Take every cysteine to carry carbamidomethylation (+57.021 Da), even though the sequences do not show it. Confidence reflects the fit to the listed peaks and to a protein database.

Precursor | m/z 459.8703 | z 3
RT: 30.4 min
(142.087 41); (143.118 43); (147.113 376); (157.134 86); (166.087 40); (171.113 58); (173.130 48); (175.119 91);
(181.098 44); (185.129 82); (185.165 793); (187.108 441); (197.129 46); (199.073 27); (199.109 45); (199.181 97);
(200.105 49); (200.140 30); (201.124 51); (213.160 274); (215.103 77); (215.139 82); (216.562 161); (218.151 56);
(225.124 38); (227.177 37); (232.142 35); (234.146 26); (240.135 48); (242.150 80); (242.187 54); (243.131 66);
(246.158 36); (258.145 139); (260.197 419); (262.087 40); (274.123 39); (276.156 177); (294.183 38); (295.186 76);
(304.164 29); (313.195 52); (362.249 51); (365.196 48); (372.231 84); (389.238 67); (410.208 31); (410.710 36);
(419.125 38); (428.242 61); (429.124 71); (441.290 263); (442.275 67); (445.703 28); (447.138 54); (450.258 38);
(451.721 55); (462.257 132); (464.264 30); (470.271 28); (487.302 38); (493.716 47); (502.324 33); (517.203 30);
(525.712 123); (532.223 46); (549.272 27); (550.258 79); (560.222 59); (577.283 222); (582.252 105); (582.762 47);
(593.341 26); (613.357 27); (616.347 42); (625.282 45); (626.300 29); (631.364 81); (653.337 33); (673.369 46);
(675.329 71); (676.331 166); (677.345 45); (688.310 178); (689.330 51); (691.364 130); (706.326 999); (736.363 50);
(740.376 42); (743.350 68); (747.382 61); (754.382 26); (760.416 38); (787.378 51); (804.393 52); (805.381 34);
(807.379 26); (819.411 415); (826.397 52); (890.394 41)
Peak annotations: {"147.113": "y1 +K", "218.151": "y2 +A", "549.272": "y5 +AEM", "743.350": "y7 +GH", "890.394": "y8 +M[+15.9949]", "445.703": "y8++", "525.712": "y9++ +C", "582.252": "y10++ +L", "215.103": "b2 +DV", "200.140": "y2-H2O", "201.124": "y2-NH3", "493.716": "y9-CH4SO++", "517.203": "y9-NH3++", "550.258": "y10-CH4SO++", "187.108": "a2"}
Suggested sequence: DVLCM[+15.9949]GHAEMAK [90%]
Formula: C55H92N16O19S3
Precursor error: +0.3 ppm
Protein's organism: Bos taurus
Neutral mass: 1376.589 Da
Likely interfering peptide: CEELLEK, 2+, precursor 460.72. Ions: y2 276.156, y3 389.238, b3 419.125, y4 502.324, y5 631.364

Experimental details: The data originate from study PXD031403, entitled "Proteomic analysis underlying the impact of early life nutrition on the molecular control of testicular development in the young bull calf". This sample is of Bos taurus origin. Sample details: material: testes parenchyma. The protease used was trypsin. Recorded with HCD fragmentation (instrument: Q Exactive).